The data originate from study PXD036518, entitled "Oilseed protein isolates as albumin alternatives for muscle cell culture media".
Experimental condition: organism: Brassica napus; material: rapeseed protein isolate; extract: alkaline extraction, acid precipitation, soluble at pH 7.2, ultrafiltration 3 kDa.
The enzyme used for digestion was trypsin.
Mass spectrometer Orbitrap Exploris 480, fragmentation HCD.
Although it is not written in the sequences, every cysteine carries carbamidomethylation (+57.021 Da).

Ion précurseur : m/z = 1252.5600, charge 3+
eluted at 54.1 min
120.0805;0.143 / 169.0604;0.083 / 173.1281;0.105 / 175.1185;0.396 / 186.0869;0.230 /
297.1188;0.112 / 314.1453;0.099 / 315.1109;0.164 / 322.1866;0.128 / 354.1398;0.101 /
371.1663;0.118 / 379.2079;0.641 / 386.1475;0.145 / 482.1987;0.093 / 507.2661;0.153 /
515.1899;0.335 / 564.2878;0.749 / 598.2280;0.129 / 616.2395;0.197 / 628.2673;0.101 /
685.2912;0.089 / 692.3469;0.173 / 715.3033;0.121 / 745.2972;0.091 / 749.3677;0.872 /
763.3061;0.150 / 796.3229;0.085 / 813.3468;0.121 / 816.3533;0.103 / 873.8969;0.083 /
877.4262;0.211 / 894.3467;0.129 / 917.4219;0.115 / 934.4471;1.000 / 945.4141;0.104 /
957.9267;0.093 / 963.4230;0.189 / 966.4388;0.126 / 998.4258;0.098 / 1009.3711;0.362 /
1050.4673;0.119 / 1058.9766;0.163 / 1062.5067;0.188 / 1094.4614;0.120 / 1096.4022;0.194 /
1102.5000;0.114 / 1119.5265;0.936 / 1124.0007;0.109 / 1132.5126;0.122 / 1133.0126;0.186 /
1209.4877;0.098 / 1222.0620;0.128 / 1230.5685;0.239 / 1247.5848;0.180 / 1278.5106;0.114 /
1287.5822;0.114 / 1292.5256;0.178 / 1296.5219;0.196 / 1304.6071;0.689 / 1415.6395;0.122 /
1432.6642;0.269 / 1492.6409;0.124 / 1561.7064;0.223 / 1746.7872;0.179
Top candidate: VTPGCAETFMDSPVFGQGQGQEQGQGQGQGQGQGFR
How sure: secure, 99%
Close rivals: n/a
Modified residues: only the fixed ones; Formula: C156H235N49O56S2; Calculated mass: 3754.6489 Da; Intensity explained: 84%; Observed mass: 3754.658 Da; Residues whose order the peaks leave open: V1-E7, P13-V14, G16-Q17, G18-Q19, G20-Q21
Interpreted peaks: 175.1185 is y1, 322.1866 is y2, 379.2079 is y3, 507.2661 is y4, 564.2878 is y5, 692.3469 is y6, 749.3677 is y7, 877.4262 is y8, 934.4471 is y9, 1062.5067 is y10, 1119.5265 is y11, 1247.5848 is y12, 1304.6071 is y13, 1432.6642 is y14, 1561.7064 is y15, 1746.7872 is y17, 873.8969 is y17++, 966.4388 is y19++, 1058.9766 is y21++, 1132.5126 is y22++, 1230.5685 is y24++, 715.3033 is b7, 816.3533 is b8, 963.4230 is b9, 1094.4614 is b10, 1209.4877 is b11, 1296.5219 is b12, 1492.6409 is b14, 917.4219 is y9-NH3, 1102.5000 is y11-NH3, 1287.5822 is y13-NH3, 1415.6395 is y14-NH3, 957.9267 is y19-NH3++, 1050.4673 is y21-NH3++, 1124.0007 is y22-NH3++, 1222.0620 is y24-NH3++, 945.4141 is b9-H2O, 1278.5106 is b12-H2O, 173.1281 is a2, 186.0869 is GQ internal, 314.1453 is QGQ internal, 315.1109 is PGC internal, 371.1663 is GQGQ internal, 386.1475 is PGCA internal, 515.1899 is PGCAE internal, 616.2395 is PGCAET internal, 120.0805 is immonium F, 1133.0126 is y22++ isotope